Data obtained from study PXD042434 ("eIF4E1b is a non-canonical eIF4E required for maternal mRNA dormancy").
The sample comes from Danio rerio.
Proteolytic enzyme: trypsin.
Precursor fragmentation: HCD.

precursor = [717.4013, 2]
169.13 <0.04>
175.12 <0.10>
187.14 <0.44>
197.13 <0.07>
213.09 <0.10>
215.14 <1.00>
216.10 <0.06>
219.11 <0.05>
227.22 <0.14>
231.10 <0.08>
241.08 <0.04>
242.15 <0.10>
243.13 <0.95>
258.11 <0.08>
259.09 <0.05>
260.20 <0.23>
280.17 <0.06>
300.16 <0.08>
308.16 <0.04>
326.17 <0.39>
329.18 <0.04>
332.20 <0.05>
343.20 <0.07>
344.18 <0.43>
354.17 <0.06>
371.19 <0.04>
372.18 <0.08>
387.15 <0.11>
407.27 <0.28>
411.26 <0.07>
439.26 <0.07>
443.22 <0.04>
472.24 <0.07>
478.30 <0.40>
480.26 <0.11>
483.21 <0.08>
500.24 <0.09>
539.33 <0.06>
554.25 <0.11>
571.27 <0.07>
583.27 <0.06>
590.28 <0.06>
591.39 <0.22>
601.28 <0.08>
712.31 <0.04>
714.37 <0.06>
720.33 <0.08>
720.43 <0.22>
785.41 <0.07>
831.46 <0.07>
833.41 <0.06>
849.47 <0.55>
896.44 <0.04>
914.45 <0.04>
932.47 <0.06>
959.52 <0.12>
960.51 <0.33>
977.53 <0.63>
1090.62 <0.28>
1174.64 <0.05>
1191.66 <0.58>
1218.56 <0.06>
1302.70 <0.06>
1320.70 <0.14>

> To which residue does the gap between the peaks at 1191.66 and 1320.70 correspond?
A residue mass of 129.04, that of glutamate (E), matches the observed gap of 129.04.

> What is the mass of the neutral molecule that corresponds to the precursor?
It is 1432.788 Da, since (m/z − 1.00728) × 2 gives that value.

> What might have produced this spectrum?
  IETLQEEIAFLK - firm, 99%

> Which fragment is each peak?
260.20 [y2], 407.27 [y3], 478.30 [y4], 591.39 [y5], 720.43 [y6], 849.47 [y7], 977.53 [y8], 1090.62 [y9], 1191.66 [y10], 1320.70 [y11], 243.13 [b2], 344.18 [b3], 714.37 [b6], 831.46 [y7-H2O], 959.52 [y8-H2O], 960.51 [y8-NH3], 480.26 [y8-H2O^2+], 1174.64 [y10-NH3], 1302.70 [y11-H2O], 326.17 [b3-H2O], 439.26 [b4-H2O], 215.14 [a2], 213.09 [ET-H2O internal], 219.11 [AF internal], 231.10 [ET internal], 241.08 [EE-H2O internal], 242.15 [LQ internal], 258.11 [QE internal], 259.09 [EE internal], 332.20 [IAF internal], 343.20 [TLQ internal], 354.17 [EEI-H2O internal], 371.19 [LQE internal], 372.18 [EEI internal], 387.15 [QEE internal], 472.24 [ETLQ internal], 500.24 [LQEE internal]

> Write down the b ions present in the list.
b2, b3 and b6.